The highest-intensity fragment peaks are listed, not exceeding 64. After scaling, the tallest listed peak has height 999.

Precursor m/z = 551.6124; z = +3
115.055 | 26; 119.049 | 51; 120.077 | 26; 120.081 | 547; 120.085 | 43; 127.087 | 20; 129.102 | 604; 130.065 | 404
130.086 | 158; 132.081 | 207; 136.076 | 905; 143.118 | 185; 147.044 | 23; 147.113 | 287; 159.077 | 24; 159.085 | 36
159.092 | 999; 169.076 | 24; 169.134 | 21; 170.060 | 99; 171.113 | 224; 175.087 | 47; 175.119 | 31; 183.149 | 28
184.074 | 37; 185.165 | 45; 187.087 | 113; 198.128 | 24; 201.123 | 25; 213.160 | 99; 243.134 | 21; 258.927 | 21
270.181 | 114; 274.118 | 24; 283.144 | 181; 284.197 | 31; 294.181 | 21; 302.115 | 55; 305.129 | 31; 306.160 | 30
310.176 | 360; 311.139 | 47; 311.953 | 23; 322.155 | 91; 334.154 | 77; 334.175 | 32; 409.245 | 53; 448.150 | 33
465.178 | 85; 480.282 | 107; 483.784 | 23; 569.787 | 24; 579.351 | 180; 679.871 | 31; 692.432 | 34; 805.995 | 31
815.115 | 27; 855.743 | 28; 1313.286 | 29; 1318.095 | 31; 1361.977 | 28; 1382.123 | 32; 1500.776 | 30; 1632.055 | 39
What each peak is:
  120.081 imm(F)
  129.102 y1-H2O
  130.086 y1-NH3
  136.076 imm(Y)
  143.118 int(VA-CO)
  147.113 y1
  159.092 imm(W)
  171.113 int(VA)
  185.165 int(IV-CO)
  213.160 int(IV)
  270.181 int(VAV)
  274.118 int(DW-CO)
  283.144 a2
  284.197 int(IVA)
  302.115 int(DW)
  306.160 int(FW-CO)
  310.176 y2
  311.139 b2
  334.154 int(FW)
  334.175 int(AVY)
  409.245 y3
  465.178 int(WYD)
  480.282 y4
  579.351 y5
  692.432 y6
Best hit: YFWYDWIVAVYK (confident)
Mods: none
Monoisotopic mass: 1651.8075 Da
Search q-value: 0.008
Measured neutral mass: 1651.815 Da

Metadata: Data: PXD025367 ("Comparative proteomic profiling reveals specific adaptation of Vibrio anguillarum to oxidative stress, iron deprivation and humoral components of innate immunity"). Cultures in LB with 2% salt (LBs20) at 25°C harvested at several OD600 values or grown in M9va with salmon serum; pellet and secretome separated, bead homogenization, TCA precipitation, trypsin digestion, nanoLC-MS/MS on Ultimate 3000 with Q Exactive. Sample conditions: organism: Vibrio anguillarum. Proteolysis: trypsin. Fragmentation was carried out by HCD, with Q Exactive as the instrument.